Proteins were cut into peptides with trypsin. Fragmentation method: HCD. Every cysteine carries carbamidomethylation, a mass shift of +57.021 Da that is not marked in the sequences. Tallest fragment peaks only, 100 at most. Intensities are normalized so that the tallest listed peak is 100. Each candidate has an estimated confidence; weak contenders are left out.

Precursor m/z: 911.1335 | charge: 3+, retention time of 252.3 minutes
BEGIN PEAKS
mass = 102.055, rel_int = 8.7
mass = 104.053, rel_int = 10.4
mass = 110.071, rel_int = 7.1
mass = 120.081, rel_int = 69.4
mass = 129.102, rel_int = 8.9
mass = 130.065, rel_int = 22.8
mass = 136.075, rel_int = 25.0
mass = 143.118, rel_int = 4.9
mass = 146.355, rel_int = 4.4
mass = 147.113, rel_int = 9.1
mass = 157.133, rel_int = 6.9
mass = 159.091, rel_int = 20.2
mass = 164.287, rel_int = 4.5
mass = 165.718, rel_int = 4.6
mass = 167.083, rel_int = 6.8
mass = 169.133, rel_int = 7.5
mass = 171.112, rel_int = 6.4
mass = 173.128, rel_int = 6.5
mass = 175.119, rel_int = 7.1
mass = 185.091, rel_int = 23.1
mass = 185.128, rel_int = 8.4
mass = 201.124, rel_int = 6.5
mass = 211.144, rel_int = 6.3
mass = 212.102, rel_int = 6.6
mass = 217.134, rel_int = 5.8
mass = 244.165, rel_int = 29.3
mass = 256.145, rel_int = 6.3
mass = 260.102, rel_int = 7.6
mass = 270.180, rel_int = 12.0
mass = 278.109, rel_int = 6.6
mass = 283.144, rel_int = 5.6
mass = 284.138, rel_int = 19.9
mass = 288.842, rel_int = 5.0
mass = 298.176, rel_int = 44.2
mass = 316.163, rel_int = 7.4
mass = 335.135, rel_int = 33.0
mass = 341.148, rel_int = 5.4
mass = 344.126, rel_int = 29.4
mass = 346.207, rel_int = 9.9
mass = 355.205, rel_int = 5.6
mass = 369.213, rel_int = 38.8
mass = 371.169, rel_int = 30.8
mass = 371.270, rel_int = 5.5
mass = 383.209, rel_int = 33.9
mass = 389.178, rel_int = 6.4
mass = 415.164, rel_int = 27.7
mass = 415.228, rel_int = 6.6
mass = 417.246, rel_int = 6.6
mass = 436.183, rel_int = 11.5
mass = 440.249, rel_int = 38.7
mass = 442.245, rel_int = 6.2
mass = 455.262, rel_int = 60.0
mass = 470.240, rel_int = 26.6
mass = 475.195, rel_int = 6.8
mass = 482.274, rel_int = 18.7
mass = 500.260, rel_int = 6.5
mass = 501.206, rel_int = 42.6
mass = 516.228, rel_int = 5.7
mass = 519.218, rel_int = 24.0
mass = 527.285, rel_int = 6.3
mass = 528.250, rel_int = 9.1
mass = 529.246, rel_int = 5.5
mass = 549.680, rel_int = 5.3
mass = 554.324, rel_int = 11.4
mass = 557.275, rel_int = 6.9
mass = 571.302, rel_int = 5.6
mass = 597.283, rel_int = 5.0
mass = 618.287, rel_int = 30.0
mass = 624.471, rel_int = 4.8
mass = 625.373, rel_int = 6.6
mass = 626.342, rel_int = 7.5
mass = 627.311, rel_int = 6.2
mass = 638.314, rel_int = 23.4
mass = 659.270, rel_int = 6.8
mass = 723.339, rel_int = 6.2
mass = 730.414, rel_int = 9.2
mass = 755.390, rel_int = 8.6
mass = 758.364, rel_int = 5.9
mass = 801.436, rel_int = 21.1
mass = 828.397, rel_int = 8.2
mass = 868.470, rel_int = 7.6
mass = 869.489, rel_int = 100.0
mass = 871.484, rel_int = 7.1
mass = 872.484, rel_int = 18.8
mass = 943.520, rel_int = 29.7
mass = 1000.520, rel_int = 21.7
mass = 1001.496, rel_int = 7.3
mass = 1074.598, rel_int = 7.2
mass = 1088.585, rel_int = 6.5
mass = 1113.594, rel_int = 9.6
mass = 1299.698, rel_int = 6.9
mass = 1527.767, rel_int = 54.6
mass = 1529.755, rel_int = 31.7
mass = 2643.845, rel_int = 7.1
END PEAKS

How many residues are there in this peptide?
The peptide has 25 residues.

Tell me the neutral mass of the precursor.
The expression (m/z − 1.00728) × 3 evaluates to 2730.379 Da.

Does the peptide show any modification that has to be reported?
Yes, specifically carbamylation on the N-terminus.

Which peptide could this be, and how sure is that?
(carb)-SFGTTVSPWVVPMDALMPFAVPNPK (very likely, 90%)

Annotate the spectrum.
  104.053 M immonium
  120.081 F immonium
  129.102 y1-H2O
  147.113 y1
  159.091 W immonium
  244.165 y2
  260.102 b2-H2O
  278.109 b2
  316.163 internal PFA
  335.135 b3
  344.126 internal PMD
  371.169 internal SPW
  383.209 internal PWV
  415.164 internal PMDA
  436.183 b4
  455.262 y4
  470.240 internal VSPW
  482.274 internal PWVV
  519.218 b5-H2O
  528.250 internal PMDAL
  554.324 y5
  618.287 b6-H2O
  625.373 y6
  723.339 b7
  755.390 y14-H2O 2+
  869.489 y8
  1000.520 y9
  1113.594 y10
  1299.698 y12
  1527.767 y14